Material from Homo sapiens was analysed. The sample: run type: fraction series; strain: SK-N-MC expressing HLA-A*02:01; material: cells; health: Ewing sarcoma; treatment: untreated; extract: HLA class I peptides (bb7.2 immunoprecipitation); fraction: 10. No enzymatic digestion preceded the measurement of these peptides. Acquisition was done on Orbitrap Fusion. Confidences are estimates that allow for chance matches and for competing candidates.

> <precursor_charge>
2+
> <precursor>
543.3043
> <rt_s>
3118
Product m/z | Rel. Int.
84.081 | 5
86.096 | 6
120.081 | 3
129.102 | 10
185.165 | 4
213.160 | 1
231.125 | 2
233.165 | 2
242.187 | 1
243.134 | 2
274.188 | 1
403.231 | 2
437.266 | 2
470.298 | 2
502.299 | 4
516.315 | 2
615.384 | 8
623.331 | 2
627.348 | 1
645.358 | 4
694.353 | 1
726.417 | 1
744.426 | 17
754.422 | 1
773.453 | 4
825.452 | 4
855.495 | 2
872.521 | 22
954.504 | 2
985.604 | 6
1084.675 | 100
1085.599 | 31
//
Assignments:
- b6, 754.422
- b7, 825.452
- b8, 954.504
- y2-H2O, 243.134
- b5-H2O, 623.331
- a2, 233.165
- p, 1085.599
- K-NH3 immonium, 84.081
- L/I immonium, 86.096
- F immonium, 120.081
Ranking:
- FIDKHIAEL, high, 90%
Mods: none; Elemental formula: C51H80N12O14; Precursor error: +2.2 ppm; Explained intensity: 23%; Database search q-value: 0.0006; Neutral mass: 1084.594 Da; Stretches of unproven order: F1-I6
Probably mixed in: VLKEIVERV, 2+, precursor 542.84. Ions: b2 213.160, y2 274.188, y3 403.231, b4 470.298, y4 502.299, y5 615.384, y6 744.426, y7 872.521, y8 985.604